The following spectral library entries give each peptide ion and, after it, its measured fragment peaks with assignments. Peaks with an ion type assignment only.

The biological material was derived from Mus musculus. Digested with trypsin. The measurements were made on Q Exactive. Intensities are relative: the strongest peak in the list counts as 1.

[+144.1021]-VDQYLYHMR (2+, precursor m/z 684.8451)
#1 110.071 0.50 = imm. H
#2 136.076 0.18 = imm. Y
#3 145.108 0.91 = whole tag
#4 158.092 0.09 = y1-NH3
#5 175.119 0.75 = y1
#6 216.182 0.37 = a1
#7 241.112 0.05 = int HM-CO
#8 244.093 0.13 = int DQ
#9 244.177 0.34 = b1
#10 269.106 0.23 = int HM
#11 273.134 0.10 = int YH-CO
#12 289.133 0.13 = y2-NH3
#13 292.128 0.05 = int QY
#14 301.129 0.25 = int YH
#15 306.159 0.25 = y2
#16 359.205 0.65 = b2
#17 407.156 0.18 = int DQY
#18 414.213 0.11 = int LYH
#19 426.191 0.49 = y3-NH3
#20 432.169 0.10 = int YHM
#21 443.218 0.30 = y3
#22 459.268 0.15 = a3
#23 487.263 0.55 = b3
#24 520.240 0.11 = int DQYL
#25 589.255 0.20 = y4-NH3
#26 606.281 0.39 = y4
#27 622.332 0.32 = a4
#28 650.327 0.65 = b4
#29 676.332 0.07 = p-NH3 2+
#30 702.337 0.09 = y5-NH3
#31 719.368 0.50 = y5
#32 735.415 0.08 = a5
#33 763.412 0.51 = b5
#34 865.401 0.09 = y6-NH3
#35 882.429 0.44 = y6
#36 898.479 0.06 = a6
#37 926.473 0.22 = b6
#38 993.462 0.35 = y7-NH3
#39 1010.486 0.96 = y7
#40 1108.488 0.13 = y8-NH3
#41 1125.512 1.00 = y8
Certainty: confident, 99%

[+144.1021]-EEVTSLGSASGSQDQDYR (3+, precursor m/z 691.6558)
#1 112.087 0.12 = imm. R-NH3
#2 136.075 0.22 = imm. Y
#3 145.109 0.76 = whole tag
#4 158.092 0.23 = y1-NH3
#5 175.119 1.00 = y1
#6 198.087 0.09 = int GSA-H2O
#7 216.097 0.10 = int GSA
#8 246.157 0.39 = a1
#9 274.151 0.13 = b1
#10 321.155 0.09 = y2-NH3
#11 338.182 0.88 = y2
#12 403.194 0.29 = b2
#13 453.210 0.09 = y3
#14 474.270 0.31 = a3
#15 502.263 0.43 = b3
#16 581.269 0.25 = y4
#17 585.300 0.24 = b4-H2O
#18 603.310 0.22 = b4
#19 672.333 0.67 = b5-H2O
#20 696.291 0.22 = y5
#21 785.415 0.17 = b6-H2O
#22 824.351 0.09 = y6
#23 860.448 0.17 = b7
#24 911.386 0.15 = y7
#25 929.468 0.15 = b8-H2O
#26 968.407 0.25 = y8
#27 1055.431 0.29 = y9
Certainty: confident, 99%

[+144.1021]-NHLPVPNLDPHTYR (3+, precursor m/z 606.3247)
#1 110.071 0.09 = imm. H
#2 136.076 0.13 = imm. Y
#3 145.109 0.17 = whole tag
#4 158.092 0.05 = y1-NH3
#5 175.119 0.29 = y1
#6 184.108 0.03 = int PN-CO
#7 212.103 0.19 = int PN
#8 235.119 0.14 = int PH
#9 255.151 0.11 = b3 2+
#10 259.152 0.07 = b1
#11 279.642 0.03 = y4-H2O 2+
#12 288.648 0.09 = y4 2+
#13 303.677 0.10 = b4 2+
#14 325.186 0.05 = int PNL
#15 328.170 0.03 = y5-H2O 2+
#16 337.174 0.12 = y5 2+
#17 338.182 0.04 = y2
#18 353.212 0.03 = b5 2+
#19 368.216 0.06 = a2
#20 396.211 0.35 = b2
#21 439.229 0.11 = y3
#22 440.212 0.12 = int PNLD
#23 481.300 0.09 = a3
#24 509.295 0.43 = b3
#25 556.778 0.03 = y9 2+
#26 576.288 0.09 = y4
#27 655.329 0.03 = y5-H2O
#28 656.315 0.08 = y5-NH3
#29 673.342 1.00 = y5
#30 705.415 0.11 = b5
#31 788.368 0.07 = y6
#32 901.452 0.04 = y7
#33 1015.500 0.07 = y8
#34 1112.549 0.16 = y9
#35 1308.658 0.02 = y11
Certainty: confident, 99%

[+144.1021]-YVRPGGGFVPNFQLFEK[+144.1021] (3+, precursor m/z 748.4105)
#1 101.071 0.07 = imm. Q
#2 120.081 0.54 = imm. F
#3 136.076 0.11 = imm. Y
#4 145.108 0.25 = whole tag
#5 184.108 0.09 = int PN-CO
#6 197.128 0.05 = int VP
#7 212.103 0.52 = int PN
#8 234.123 0.06 = int NF-CO
#9 262.118 0.06 = int NF
#10 274.187 0.24 = y1-NH3
#11 276.134 0.10 = int FQ
#12 291.215 1.00 = y1
#13 308.173 0.06 = b1
#14 359.171 0.22 = int PNF
#15 389.219 0.04 = int FQL
#16 402.247 0.20 = y2-H2O
#17 416.233 0.08 = b7 2+
#18 420.257 0.39 = y2
#19 487.230 0.11 = int PNFQ
#20 489.768 0.30 = b8 2+
#21 539.302 0.23 = b9 2+
#22 546.316 0.17 = b3-NH3
#23 563.343 0.11 = b3
#24 567.326 0.67 = y3
#25 644.850 0.11 = b11 2+
#26 680.410 0.43 = y4
#27 790.458 0.06 = y5-H2O
#28 791.443 0.18 = y5-NH3
#29 808.470 0.10 = y5
#30 814.435 0.05 = b7-NH3
#31 831.460 0.15 = b7
#32 950.533 0.56 = a8
#33 955.538 0.12 = y6
#34 961.506 0.06 = b8-NH3
#35 978.529 0.45 = b8
#36 1049.602 0.99 = a9
#37 1069.581 0.07 = y7
#38 1077.597 0.33 = b9
#39 1166.635 0.10 = y8
#40 1260.700 0.05 = a11
#41 1288.691 0.08 = b11
Certainty: confident, 99%